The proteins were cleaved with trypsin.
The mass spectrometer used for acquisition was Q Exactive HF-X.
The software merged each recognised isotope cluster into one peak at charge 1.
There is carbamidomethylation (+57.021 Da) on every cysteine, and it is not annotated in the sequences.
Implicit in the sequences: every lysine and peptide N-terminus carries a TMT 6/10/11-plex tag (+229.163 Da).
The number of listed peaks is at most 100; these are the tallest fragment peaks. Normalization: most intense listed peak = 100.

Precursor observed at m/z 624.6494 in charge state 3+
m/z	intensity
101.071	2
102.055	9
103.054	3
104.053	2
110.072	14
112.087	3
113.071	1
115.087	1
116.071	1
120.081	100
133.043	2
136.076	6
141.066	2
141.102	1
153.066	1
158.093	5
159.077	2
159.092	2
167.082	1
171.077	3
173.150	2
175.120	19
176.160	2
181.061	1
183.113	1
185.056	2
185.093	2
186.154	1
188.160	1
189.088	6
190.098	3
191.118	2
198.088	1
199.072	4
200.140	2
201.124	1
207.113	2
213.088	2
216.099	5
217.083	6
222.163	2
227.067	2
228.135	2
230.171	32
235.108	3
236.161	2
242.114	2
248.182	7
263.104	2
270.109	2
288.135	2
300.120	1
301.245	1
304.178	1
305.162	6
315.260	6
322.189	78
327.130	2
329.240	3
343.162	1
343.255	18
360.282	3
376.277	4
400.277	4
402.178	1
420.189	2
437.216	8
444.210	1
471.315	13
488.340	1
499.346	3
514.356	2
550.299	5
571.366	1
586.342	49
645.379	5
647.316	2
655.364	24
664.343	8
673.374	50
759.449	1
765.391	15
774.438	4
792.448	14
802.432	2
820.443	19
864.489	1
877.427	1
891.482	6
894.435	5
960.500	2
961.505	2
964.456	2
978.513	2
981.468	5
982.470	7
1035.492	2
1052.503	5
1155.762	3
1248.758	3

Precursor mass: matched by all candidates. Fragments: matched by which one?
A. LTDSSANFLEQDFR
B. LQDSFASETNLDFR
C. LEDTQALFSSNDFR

Final answer: B, LQDSFASETNLDFR.

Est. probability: 99%
Ion assignments:
- immonium Q, 101.071
- immonium E, 102.055
- immonium R-NH3, 112.087
- immonium F, 120.081
- internal AS-H2O, 141.066
- y1-NH3, 158.093
- internal AS, 159.077
- y1, 175.120
- internal SE-CO, 189.088
- internal TN-H2O, 198.088
- internal SE-H2O, 199.072
- internal NL-CO, 200.140
- internal SF-CO, 207.113
- internal TN, 216.099
- internal SE, 217.083
- internal NL, 228.135
- intact tag, 230.171
- internal SF, 235.108
- internal DF, 263.104
- y2-H2O, 304.178
- y2-NH3, 305.162
- a1, 315.260
- y2, 322.189
- internal NLD, 343.162
- b1, 343.255
- y3-NH3, 420.189
- y3, 437.216
- internal TNLD, 444.210
- b2, 471.315
- y4, 550.299
- b3, 586.342
- a4, 645.379
- y5-NH3, 647.316
- b4-H2O, 655.364
- y5, 664.343
- b4, 673.374
- y6, 765.391
- a5, 792.448
- b5-H2O, 802.432
- b5, 820.443
- b6, 891.482
- y7, 894.435
- b7-H2O, 960.500
- b7-H2O M+1, 961.505
- b7, 978.513
- y8, 981.468
- y9, 1052.503